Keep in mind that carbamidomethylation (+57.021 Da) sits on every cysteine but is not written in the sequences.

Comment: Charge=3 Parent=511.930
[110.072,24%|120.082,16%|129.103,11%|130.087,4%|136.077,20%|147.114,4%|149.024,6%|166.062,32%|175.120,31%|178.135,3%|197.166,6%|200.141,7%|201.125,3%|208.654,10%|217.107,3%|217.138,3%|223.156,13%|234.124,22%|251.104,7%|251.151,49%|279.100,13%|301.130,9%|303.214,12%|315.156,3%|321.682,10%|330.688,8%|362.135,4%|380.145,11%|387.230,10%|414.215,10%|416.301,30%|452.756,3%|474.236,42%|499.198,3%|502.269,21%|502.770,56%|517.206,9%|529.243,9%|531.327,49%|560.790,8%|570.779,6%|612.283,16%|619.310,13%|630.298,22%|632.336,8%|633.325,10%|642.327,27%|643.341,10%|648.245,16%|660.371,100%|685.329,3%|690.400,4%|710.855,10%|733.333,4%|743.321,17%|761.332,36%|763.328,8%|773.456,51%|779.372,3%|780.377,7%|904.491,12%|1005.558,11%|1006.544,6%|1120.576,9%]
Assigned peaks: [(175.12, "y_1 +R"), (303.21, "y_2 +K"), (416.30, "y_3 +L"), (208.65, "y_3^2+"), (531.33, "y_4 +N[Deamidated]"), (660.37, "y_5 +E"), (330.69, "y_5^2+"), (773.46, "y_6 +I"), (387.23, "y_6^2+"), (904.49, "y_7 +M"), (452.76, "y_7^2+"), (1005.56, "y_8 +T"), (1120.58, "y_9 +D"), (560.79, "y_9^2+"), (642.33, "y_10^2+ +Y"), (710.86, "y_11^2+ +H"), (474.24, "y_11^3+"), (251.15, "b_2 +IH"), (414.22, "b_3 +Y"), (529.24, "b_4 +D"), (630.30, "b_5 +T"), (761.33, "b_6 +M"), (200.14, "y_3-NH3^2+"), (643.34, "y_5-NH3"), (321.68, "y_5-H2O^2+"), (633.33, "y_10-H2O^2+"), (612.28, "b_5-H2O"), (743.32, "b_6-H2O"), (223.16, "a_2"), (733.33, "a_6"), (251.10, "internal YD-CO"), (279.10, "internal YD"), (301.13, "internal HY"), (362.14, "internal YDT-H2O"), (380.15, "internal YDT"), (517.21, "internal HYDT"), (110.07, "immonium H"), (136.08, "immonium Y")]
Peptide candidates:
1) IHYDTMIEN[Deamidated]LKR [99%]
Mods: deamidation on N9
Molecular formula: C67H108N18O21S
Intensity explained: 73%
Bonds covered: 11 of 11
From protein: LIM/homeobox protein Lhx6 (LHX6, Q9UPM6)
Location: 183-194

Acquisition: Source species: Homo sapiens. Digestion: trypsin. The experiment used HCD for fragmentation.